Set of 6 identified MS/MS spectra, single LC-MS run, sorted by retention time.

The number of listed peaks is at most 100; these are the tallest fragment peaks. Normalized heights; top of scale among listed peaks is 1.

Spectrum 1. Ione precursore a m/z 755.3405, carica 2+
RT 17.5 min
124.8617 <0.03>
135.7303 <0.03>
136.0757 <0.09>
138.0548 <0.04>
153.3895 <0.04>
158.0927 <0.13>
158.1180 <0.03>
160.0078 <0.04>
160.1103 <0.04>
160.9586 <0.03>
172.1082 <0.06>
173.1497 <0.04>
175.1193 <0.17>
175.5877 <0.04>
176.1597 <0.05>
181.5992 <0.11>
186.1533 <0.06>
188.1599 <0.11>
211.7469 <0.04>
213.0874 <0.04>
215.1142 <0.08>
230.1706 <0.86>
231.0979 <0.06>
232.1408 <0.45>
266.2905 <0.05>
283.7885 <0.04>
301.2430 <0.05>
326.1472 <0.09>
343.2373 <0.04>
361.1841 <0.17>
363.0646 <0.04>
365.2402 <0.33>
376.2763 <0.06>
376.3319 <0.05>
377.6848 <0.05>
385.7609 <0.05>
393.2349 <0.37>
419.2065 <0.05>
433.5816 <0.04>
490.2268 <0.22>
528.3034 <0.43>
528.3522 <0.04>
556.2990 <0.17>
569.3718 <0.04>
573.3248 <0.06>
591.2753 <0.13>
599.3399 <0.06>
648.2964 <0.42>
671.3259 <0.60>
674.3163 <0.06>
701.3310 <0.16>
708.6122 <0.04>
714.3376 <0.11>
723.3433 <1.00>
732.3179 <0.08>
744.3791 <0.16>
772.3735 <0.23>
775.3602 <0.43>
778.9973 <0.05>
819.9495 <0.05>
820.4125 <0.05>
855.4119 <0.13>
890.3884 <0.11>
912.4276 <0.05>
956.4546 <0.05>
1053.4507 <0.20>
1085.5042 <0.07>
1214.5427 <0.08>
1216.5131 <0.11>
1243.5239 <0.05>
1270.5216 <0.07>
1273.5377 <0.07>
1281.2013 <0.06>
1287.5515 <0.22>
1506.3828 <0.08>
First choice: [TMT6plex]-YYDTM[Oxidation]TEEGR 99%
Matched intensity: 67%
Matched peaks: {"136.08": "Y immonium", "158.09": "y1-NH3", "175.12": "y1", "215.11": "y2-NH3", "230.17": "whole tag", "232.14": "y2", "361.18": "y3", "365.24": "a1", "393.23": "b1", "490.23": "y4", "528.30": "a2", "556.30": "b2", "591.28": "y5", "671.33": "b3", "674.32": "y6-CH4SO", "723.34": "parent-CH4SO^2+", "744.38": "a4", "772.37": "b4", "775.36": "y7-CH4SO", "855.41": "b5-CH4SO", "890.39": "y8-CH4SO", "956.45": "b6-CH4SO", "1053.45": "y9-CH4SO", "1085.50": "b7-CH4SO", "1214.54": "b8-CH4SO"}

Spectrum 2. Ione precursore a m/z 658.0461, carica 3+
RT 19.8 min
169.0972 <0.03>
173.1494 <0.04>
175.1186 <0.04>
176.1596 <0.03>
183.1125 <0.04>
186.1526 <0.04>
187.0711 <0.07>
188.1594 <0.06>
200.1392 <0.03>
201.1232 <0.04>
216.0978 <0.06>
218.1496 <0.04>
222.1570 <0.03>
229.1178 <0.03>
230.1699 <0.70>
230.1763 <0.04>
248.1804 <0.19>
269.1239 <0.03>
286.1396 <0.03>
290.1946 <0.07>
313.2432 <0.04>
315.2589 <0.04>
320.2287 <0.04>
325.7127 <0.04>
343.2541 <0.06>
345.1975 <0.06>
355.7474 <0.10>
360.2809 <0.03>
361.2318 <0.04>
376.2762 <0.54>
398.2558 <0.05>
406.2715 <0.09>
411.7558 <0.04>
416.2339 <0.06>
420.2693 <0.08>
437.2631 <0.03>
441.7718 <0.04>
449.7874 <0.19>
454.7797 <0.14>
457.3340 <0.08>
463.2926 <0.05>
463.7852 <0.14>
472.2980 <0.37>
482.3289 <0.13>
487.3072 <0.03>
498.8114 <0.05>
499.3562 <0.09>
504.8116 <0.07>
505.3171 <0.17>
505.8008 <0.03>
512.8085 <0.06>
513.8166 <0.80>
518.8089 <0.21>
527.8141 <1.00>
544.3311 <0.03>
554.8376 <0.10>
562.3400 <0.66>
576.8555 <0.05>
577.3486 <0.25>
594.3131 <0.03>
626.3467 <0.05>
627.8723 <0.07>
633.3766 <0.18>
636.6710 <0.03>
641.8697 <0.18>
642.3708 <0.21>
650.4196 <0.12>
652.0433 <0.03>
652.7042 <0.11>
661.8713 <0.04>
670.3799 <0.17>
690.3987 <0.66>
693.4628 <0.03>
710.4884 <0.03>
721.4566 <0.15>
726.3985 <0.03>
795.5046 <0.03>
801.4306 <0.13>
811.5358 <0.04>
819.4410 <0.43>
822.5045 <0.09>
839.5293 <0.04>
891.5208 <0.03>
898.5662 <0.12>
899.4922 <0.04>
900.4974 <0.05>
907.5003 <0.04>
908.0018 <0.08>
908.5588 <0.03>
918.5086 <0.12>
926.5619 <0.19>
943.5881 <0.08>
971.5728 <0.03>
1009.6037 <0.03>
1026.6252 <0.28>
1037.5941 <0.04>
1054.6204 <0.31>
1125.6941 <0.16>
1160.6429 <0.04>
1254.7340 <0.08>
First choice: [TMT6plex]-LRPAATSQVEGAGEK[TMT6plex] 99%
Matched intensity: 68%
Matched peaks: {"169.10": "int(PA)", "187.07": "int(EG)", "201.12": "int(VE-CO)", "216.10": "int(SQ)", "229.12": "int(VE)", "230.17": "whole tag", "286.14": "int(VEG)", "290.19": "b3-NH3^2+", "315.26": "a1", "325.71": "b4-NH3^2+", "343.25": "b1", "361.23": "b5-NH3^2+", "376.28": "y1", "411.76": "b6-NH3^2+", "420.27": "b6^2+", "454.78": "b7-H2O^2+", "463.79": "b7^2+", "482.33": "b2-NH3", "487.31": "y2-H2O", "499.36": "b2", "505.32": "y2", "518.81": "b8-H2O^2+", "527.81": "b8^2+", "544.33": "y3-H2O", "562.34": "y3", "577.35": "b9^2+", "633.38": "y4", "641.87": "b10^2+", "642.37": "b10^2+ 13C", "650.42": "b4-NH3", "652.04": "parent-H2O^3+", "661.87": "b11-NH3^2+", "670.38": "b11^2+", "690.40": "y5", "721.46": "b5-NH3", "801.43": "y6-H2O", "811.54": "a6", "819.44": "y6", "822.50": "b6-NH3", "839.53": "b6", "898.57": "a7", "900.50": "y7-H2O", "908.56": "b7-H2O", "918.51": "y7", "926.56": "b7", "1026.63": "a8", "1037.59": "b8-NH3", "1054.62": "b8"}

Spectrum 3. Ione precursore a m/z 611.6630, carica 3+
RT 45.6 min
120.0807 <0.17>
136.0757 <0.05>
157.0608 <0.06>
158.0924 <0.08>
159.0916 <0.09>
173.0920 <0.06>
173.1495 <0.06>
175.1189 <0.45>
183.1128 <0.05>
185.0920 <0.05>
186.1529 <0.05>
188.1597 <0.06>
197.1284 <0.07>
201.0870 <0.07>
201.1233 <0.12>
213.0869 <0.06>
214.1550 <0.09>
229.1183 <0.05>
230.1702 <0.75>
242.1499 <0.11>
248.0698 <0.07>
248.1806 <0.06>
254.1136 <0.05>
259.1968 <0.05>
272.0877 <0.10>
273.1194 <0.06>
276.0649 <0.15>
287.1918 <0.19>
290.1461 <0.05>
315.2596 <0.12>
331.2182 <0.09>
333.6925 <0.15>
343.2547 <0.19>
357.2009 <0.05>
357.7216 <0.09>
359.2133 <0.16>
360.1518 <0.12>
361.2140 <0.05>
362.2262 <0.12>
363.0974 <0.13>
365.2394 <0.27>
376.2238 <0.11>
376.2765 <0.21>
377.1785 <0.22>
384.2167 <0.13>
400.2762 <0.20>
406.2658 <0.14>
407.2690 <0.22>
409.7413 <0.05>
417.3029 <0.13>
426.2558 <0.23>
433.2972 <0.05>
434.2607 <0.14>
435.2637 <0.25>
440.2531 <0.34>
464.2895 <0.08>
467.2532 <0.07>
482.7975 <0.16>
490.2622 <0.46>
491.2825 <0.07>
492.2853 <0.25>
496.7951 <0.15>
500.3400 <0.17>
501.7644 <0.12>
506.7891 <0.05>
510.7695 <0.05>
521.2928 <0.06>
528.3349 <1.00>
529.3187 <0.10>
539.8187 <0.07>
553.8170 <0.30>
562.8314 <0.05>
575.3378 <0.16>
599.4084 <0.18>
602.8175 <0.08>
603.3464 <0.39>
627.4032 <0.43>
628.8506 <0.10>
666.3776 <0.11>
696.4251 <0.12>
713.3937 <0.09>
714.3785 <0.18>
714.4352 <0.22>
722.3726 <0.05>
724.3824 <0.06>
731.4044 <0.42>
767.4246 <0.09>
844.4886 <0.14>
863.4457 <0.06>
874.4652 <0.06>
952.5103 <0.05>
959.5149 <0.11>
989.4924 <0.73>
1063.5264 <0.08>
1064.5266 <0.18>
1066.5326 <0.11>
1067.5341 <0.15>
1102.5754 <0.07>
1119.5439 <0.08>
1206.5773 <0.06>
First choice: [TMT6plex]-IGQVSC[Carbamidomethyl]DIQIISDR 99%
Matched intensity: 53%
Matched peaks: {"158.09": "y1-NH3", "175.12": "y1", "183.11": "int(IS-H2O)", "201.12": "int(IS)", "214.16": "int(IQ-CO)", "229.12": "int(DI)", "230.17": "whole tag", "242.15": "int(IQ)", "248.07": "int(SC[Carbamidomethyl])", "273.12": "y2-NH3", "276.06": "int(C[Carbamidomethyl]D)", "290.15": "y2", "315.26": "a1", "343.25": "b1", "357.20": "y6-H2O^2+", "360.15": "y3-NH3", "363.10": "int(SC[Carbamidomethyl]D)", "377.18": "y3", "400.28": "b2", "490.26": "y4", "500.34": "a3", "528.33": "b3", "599.41": "a4", "603.35": "y5", "627.40": "b4", "696.43": "b5-H2O", "713.39": "y6-H2O", "714.38": "y6-NH3", "714.44": "b5", "731.40": "y6", "844.49": "y7", "874.47": "b6", "959.51": "y8", "989.49": "b7", "1102.58": "b8", "1119.54": "y9", "1206.58": "y10"}

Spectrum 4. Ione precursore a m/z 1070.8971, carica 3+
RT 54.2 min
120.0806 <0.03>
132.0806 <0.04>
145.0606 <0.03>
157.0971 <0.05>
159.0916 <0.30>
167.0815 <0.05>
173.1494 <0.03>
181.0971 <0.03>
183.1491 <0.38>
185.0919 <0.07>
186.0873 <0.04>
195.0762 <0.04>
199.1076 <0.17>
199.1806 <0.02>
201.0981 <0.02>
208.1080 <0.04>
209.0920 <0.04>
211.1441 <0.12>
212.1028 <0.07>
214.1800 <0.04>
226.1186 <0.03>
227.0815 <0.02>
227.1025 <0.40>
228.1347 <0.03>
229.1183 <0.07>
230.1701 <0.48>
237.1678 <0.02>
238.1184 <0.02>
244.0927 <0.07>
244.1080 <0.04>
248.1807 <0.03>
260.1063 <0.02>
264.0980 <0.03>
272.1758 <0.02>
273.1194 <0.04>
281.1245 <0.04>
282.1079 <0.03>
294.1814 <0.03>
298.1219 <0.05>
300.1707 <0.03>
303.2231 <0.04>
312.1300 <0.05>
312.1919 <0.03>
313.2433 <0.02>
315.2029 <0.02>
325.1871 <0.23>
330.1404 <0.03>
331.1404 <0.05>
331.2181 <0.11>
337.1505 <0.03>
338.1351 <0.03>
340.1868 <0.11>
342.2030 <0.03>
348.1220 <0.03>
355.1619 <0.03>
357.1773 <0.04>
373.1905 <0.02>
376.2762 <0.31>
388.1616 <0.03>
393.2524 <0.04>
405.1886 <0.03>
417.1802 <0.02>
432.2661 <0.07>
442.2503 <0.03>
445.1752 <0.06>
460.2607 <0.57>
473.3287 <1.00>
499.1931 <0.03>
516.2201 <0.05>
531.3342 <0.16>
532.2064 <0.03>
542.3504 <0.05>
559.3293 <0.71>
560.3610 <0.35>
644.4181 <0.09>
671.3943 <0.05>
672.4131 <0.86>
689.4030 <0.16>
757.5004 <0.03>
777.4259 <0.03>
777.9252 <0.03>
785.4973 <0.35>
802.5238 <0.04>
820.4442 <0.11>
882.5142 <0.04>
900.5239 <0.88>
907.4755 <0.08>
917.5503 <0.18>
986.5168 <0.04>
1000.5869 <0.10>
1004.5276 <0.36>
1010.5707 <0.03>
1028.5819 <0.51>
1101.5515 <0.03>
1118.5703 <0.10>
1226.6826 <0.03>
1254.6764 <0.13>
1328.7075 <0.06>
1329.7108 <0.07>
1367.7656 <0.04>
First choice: [TMT6plex]-TEVLLDQPEIWGSGQPINPSMESPK[TMT6plex] 99%
Matched intensity: 90%
Matched peaks: {"145.06": "int(GS)", "157.10": "int(PS-CO)", "159.09": "W immonium", "167.08": "int(PS-H2O)", "183.15": "int(PI-CO)", "185.09": "int(PS)", "186.09": "int(GQ)", "199.11": "int(PE-CO)", "209.09": "int(PE-H2O)", "211.14": "int(PI)", "212.10": "int(NP)", "226.12": "int(QP)", "227.10": "int(PE)", "228.13": "int(IN)", "229.12": "int(EV)", "230.17": "whole tag", "237.17": "y2^2+", "244.09": "int(DQ)", "244.11": "int(WG)", "272.18": "int(IW-CO)", "273.12": "int(SGQ)", "300.17": "int(IW)", "303.22": "a1", "325.19": "int(PIN)", "330.14": "int(GSGQ)", "331.14": "int(WGS)", "331.22": "b1", "337.15": "int(QPE-H2O)", "340.19": "int(PEI)", "342.20": "int(EVL)", "348.12": "int(SME)", "355.16": "int(QPE)", "357.18": "int(LDQ)", "376.28": "y1", "388.16": "int(WGSG)", "432.27": "a2", "442.25": "b2-H2O", "445.18": "int(PSME)", "460.26": "b2", "473.33": "y2", "531.33": "a3", "532.21": "int(PSMES)", "542.35": "y3-H2O", "559.33": "b3", "560.36": "y3", "644.42": "a4", "671.39": "y4-H2O", "672.41": "b4", "689.40": "y4", "757.50": "a5", "785.50": "b5", "820.44": "y5", "882.51": "b6-H2O", "900.52": "b6", "907.48": "y6", "986.52": "y7-H2O", "1000.59": "a7", "1004.53": "y7", "1010.57": "b7-H2O", "1028.58": "b7", "1101.55": "y8-NH3", "1118.57": "y8", "1226.68": "a9", "1254.68": "b9", "1328.71": "y10", "1329.71": "y10 13C", "1367.77": "b10"}

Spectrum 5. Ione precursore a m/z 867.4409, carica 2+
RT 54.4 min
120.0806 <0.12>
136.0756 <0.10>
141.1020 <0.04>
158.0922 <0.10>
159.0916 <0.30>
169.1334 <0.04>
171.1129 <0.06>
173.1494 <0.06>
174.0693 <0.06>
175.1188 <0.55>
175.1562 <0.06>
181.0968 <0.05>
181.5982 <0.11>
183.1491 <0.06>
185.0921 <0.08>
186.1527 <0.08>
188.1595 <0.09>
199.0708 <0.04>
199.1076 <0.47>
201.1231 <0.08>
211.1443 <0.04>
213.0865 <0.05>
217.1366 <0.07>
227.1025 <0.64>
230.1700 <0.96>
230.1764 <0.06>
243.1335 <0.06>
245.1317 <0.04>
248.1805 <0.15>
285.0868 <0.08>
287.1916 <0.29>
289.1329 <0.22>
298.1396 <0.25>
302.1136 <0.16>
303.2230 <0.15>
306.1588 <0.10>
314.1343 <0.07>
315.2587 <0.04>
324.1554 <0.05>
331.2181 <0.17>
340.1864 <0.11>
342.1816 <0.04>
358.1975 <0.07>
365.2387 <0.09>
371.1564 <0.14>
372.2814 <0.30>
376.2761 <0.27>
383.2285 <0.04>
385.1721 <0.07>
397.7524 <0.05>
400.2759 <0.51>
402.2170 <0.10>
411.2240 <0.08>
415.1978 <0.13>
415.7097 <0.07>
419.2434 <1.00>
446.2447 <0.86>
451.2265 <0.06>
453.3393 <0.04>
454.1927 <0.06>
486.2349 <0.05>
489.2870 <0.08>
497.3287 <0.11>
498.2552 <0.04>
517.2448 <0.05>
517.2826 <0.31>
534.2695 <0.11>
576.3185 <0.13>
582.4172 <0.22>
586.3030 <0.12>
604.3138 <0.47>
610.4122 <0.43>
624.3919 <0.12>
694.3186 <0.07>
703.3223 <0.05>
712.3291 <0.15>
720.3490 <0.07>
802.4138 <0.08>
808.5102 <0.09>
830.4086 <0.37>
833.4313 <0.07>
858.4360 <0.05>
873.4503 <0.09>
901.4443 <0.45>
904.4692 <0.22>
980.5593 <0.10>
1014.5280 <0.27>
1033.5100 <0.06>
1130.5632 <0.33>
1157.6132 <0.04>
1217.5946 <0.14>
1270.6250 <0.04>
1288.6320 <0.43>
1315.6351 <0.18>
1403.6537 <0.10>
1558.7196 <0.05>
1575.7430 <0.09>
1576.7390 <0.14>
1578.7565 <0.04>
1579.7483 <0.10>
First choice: [TMT6plex]-TDASPEALWDIMR 99%
Matched intensity: 68%
Matched peaks: {"158.09": "y1-NH3", "159.09": "W immonium", "175.12": "y1", "185.09": "int(SP)", "199.11": "int(PE-CO)", "217.14": "int(IM-CO)", "227.10": "int(PE)", "230.17": "whole tag", "245.13": "int(IM)", "289.13": "y2-NH3", "298.14": "int(PEA)", "302.11": "int(WD)", "303.22": "a1", "306.16": "y2", "314.13": "int(SPE)", "331.22": "b1", "371.16": "int(DASP)", "385.17": "int(ASPE)", "402.22": "y3-NH3", "411.22": "int(PEAL)", "415.20": "int(LWD)", "419.24": "y3", "446.24": "b2", "486.23": "int(ALWD)", "489.29": "a3", "517.24": "y4-NH3", "517.28": "b3", "534.27": "y4", "576.32": "a4", "586.30": "b4-H2O", "604.31": "b4", "703.32": "y5-NH3", "712.33": "int(PEALWD)", "720.35": "y5", "802.41": "a6", "830.41": "b6", "833.43": "y6", "858.44": "parent-H2O^2+", "873.45": "a7", "901.44": "b7", "904.47": "y7", "1014.53": "b8", "1033.51": "y8", "1130.56": "y9", "1217.59": "y10", "1270.63": "y11-H2O", "1288.63": "y11", "1315.64": "b10", "1403.65": "y12"}

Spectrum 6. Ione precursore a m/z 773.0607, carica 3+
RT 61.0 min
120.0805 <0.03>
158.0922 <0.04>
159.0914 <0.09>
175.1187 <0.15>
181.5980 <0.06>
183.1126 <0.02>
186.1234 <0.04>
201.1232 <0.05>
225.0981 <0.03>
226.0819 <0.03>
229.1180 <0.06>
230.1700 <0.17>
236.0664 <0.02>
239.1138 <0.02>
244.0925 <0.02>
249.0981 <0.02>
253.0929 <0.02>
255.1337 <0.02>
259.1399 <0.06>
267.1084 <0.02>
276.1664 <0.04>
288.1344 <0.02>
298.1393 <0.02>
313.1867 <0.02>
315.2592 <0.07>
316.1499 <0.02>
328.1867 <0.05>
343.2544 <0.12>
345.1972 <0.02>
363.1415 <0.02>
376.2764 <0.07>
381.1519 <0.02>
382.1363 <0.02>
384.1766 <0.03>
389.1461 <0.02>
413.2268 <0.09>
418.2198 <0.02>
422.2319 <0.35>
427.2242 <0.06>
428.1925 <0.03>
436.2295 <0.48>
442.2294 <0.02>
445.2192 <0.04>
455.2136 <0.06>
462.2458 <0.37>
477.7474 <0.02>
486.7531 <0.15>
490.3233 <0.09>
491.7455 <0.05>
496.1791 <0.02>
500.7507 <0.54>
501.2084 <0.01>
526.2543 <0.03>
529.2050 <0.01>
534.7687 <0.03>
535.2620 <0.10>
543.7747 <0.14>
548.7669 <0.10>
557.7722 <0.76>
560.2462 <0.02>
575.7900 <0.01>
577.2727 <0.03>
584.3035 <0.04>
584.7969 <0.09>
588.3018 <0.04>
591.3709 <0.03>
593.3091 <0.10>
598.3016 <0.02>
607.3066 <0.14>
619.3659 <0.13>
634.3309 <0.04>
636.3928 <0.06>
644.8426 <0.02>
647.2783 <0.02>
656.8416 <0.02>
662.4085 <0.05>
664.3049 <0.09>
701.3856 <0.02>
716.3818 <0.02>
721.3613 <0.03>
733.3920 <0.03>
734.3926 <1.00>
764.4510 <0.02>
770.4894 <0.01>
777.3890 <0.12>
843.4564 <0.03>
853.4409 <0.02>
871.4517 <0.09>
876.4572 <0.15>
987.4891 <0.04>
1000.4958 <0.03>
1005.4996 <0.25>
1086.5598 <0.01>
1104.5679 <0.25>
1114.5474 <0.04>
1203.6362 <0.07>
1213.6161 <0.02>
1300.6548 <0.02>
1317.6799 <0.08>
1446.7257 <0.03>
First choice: [TMT6plex]-IFEDHENVVEVLSDWTR 99%
Matched intensity: 78%
Matched peaks: {"120.08": "F immonium", "158.09": "y1-NH3", "159.09": "W immonium", "175.12": "y1", "183.11": "int(LS-H2O)", "201.12": "int(LS)", "225.10": "int(DH-CO)", "226.08": "int(EN-H2O)", "229.12": "int(VE)", "230.17": "whole tag", "239.11": "int(HE-CO)", "244.09": "int(EN)", "249.10": "int(HE-H2O)", "253.09": "int(DH)", "259.14": "y2-NH3", "267.11": "int(HE)", "276.17": "y2", "288.13": "int(WT)", "298.14": "int(LSD-H2O)", "313.19": "int(NVV)", "315.26": "a1", "316.15": "int(LSD)", "328.19": "int(VVE)", "343.25": "b1", "363.14": "int(HEN-H2O)", "381.15": "int(HEN)", "382.14": "int(EDH)", "389.15": "int(SDW)", "427.22": "b5-H2O^2+", "436.23": "b5^2+", "442.23": "int(ENVV)", "445.22": "y3-NH3", "462.25": "y3", "490.32": "b2", "491.75": "b6-H2O^2+", "496.18": "int(DHEN)", "500.75": "b6^2+", "529.21": "int(FEDH)", "548.77": "b7-H2O^2+", "557.77": "b7^2+", "560.25": "y4-NH3", "577.27": "y4", "591.37": "a3", "598.30": "b8-H2O^2+", "607.31": "b8^2+", "619.37": "b3", "647.28": "y5-NH3", "656.84": "b9^2+", "664.30": "y5", "716.38": "b4-H2O", "721.36": "b10^2+", "734.39": "b4", "777.39": "y6", "843.46": "a5", "853.44": "b5-H2O", "871.45": "b5", "876.46": "y7", "987.49": "y8-H2O", "1000.50": "b6", "1005.50": "y8", "1086.56": "y9-H2O", "1104.57": "y9", "1114.55": "b7", "1203.64": "y10", "1213.62": "b8", "1300.65": "y11-NH3", "1317.68": "y11", "1446.73": "y12"}

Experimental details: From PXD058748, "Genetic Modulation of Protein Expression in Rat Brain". Taxonomy: Rattus norvegicus. Experimental condition: material: whole brain. Protease for the digest: trypsin. Instrument and fragmentation method: Orbitrap Fusion, HCD.